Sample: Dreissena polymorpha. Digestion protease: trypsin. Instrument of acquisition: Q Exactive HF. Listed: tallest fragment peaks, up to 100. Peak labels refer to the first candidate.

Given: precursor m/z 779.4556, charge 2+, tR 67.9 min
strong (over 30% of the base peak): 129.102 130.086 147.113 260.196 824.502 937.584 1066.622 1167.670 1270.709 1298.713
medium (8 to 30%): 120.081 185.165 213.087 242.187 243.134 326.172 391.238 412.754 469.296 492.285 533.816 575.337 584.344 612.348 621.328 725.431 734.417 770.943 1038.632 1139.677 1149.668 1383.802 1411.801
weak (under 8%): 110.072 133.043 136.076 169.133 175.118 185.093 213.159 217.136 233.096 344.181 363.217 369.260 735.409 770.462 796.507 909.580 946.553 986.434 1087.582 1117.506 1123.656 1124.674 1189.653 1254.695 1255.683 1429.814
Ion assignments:
| m/z | ion |
|---|---|
| 147.113 | y1 |
| 260.196 | y2 |
| 391.238 | y3 |
| 492.285 | y4 |
| 621.328 | y5 |
| 734.417 | y6 |
| 946.553 | y8 |
| 1189.653 | y10 |
| 213.159 | b2 |
| 369.260 | b3 |
| 612.348 | b5 |
| 725.431 | b6 |
| 363.217 | b6^2 |
| 824.502 | b7 |
| 412.754 | b7^2 |
| 937.584 | b8 |
| 469.296 | b8^2 |
| 1066.622 | b9 |
| 533.816 | b9^2 |
| 1167.670 | b10 |
| 584.344 | b10^2 |
| 1298.713 | b11 |
| 1411.801 | b12 |
| 129.102 | y1-H2O |
| 130.086 | y1-NH3 |
| 242.187 | y2-H2O |
| 1149.668 | b10-H2O |
| 575.337 | b10-H2O^2 |
| 185.165 | a2 |
| 796.507 | a7 |
| 1038.632 | a9 |
| 1139.677 | a10 |
| 1383.802 | a12 |
| 770.462 | parent-H2O^2 |
| 770.943 | parent-NH3^2 |
| 233.096 | int TM |
| 243.134 | int EL |
| 326.172 | int IET-H2O |
| 344.181 | int IET |
Sequence: VLRNELVIETMLK
Confidence: 0.95
Modifications: none; Precursor mass error: +0.4 ppm; Matched intensity: 87%; Observed mass: 1556.897 Da; Order not shown by the fragments: V1-L2, N4-E5